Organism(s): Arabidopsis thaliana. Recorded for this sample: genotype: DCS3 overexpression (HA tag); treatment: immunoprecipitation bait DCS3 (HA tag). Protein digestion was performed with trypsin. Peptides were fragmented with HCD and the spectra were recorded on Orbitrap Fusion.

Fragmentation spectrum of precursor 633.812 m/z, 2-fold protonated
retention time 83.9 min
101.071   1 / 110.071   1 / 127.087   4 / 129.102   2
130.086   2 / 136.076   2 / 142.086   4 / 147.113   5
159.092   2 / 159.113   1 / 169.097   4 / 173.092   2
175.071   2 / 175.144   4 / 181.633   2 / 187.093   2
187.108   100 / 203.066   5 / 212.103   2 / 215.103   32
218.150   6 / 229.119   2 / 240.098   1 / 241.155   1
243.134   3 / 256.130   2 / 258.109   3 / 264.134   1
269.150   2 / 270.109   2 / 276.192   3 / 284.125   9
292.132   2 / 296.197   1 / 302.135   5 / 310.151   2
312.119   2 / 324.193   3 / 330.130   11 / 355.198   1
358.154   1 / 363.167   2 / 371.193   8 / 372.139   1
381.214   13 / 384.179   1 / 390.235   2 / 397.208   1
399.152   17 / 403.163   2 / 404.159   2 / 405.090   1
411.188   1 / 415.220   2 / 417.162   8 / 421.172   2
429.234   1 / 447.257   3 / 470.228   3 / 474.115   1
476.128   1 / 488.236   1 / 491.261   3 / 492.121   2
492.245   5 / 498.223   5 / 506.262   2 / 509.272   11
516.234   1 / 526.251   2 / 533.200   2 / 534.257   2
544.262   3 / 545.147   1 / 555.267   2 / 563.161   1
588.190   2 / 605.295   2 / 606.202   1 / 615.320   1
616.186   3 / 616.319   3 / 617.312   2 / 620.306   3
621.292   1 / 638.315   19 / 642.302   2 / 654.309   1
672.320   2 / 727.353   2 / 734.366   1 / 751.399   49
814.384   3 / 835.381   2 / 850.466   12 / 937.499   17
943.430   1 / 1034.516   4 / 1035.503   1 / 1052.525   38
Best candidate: DVDSVLEQYAK
Probability correct: 0.99
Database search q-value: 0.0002
Protein: Uridine/cytidine kinase UKL1, chloroplastic (UKL2, Q9LK34)
Location: 211-221
Protein's organism: Arabidopsis thaliana
Residues whose order the peaks leave open: D1-V2
Fragment annotation: a2 (187.108), y6 (751.399), y9 (1052.525), b2 (215.103), y5 (638.315), b4-H2O (399.152), y8 (937.499), y3 (381.214), y7 (850.466), y4 (509.272), b3 (330.130), b4 (417.162), LEQ internal (371.193), y2 (218.150), y4-NH3 (492.245), a3 (302.135), y1 (147.113), DS internal (203.066), b5-H2O (498.223), y9-H2O (1034.516), y5-H2O (620.306), y4-H2O (491.261), LE internal (243.134), EQ internal (258.109), b3-H2O (312.119), EQY-H2O internal (403.163), y1-H2O (129.102), y1-NH3 (130.086), LEQY internal (534.257), QYA internal (363.167), DSVL internal (415.220), Imm-Y (136.076), EQY internal (421.172), DS-CO internal (175.071), y9-NH3 (1035.503), b5 (516.234), EQ-H2O internal (240.098), y6-NH3 (734.366), a5 (488.236), Imm-Q (101.071), SVLE internal (429.234), y5-NH3 (621.292)